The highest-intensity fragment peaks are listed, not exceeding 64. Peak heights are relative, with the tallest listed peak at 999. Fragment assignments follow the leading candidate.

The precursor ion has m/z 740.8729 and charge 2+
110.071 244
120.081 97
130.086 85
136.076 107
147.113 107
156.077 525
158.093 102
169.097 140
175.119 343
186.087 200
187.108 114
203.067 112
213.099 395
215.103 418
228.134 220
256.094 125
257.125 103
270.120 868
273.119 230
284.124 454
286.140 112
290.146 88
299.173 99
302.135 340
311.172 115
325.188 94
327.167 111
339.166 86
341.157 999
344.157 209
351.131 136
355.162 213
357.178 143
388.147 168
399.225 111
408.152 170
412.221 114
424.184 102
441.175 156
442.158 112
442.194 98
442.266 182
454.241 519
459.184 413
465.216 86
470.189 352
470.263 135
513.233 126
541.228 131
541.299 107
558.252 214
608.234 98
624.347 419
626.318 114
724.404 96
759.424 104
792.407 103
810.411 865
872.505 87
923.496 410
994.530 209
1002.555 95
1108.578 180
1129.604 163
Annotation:
341.157 y4
270.120 y3
810.411 y9
156.077 y1
454.241 y5
284.124 b3-H2O
624.347 y7
215.103 b2
923.496 y10
213.099 y2
470.189 b5-NH3
302.135 b3
110.071 H immonium
273.119 int SAN
558.252 b6
355.162 b4-H2O
994.530 y11
344.157 int SANA
186.087 int AN
1108.578 y12
388.147 int DSAN
357.178 int LAN[+0.9840]G
541.228 b6-NH3
187.108 a2
286.140 int N[+0.9840]GL
203.067 int DS
399.225 int N[+0.9840]GLI
257.125 int ANA
158.093 int AN-CO
299.173 int NAL
Peptide: VDSANALAN[+0.9840]GLIAGGH
Reliability: 99%
Modifications: deamidation on N9
Chemical formula: C62H101N19O23
Precursor error: -0.4 ppm
Source protein: Spectrin beta chain, non-erythrocytic 2 (SPTBN2, O15020)
Taxon: Homo sapiens
Precursor neutral mass: 1479.731 Da
Residues whose order the peaks leave open: V1-D2, A8-N9, G10-L11

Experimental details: Material from Homo sapiens was analysed. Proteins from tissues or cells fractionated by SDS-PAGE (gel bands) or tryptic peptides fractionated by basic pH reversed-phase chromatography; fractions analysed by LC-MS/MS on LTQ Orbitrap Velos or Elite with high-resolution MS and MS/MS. Experimental condition: clinical group: histologically normal; time: adult; material: frontal cortex; extract: basic reversed-phase peptide fractionation; method: basic reversed-phase fractionation, LTQ Orbitrap Elite; fraction: 03. Fragmentation mode: HCD.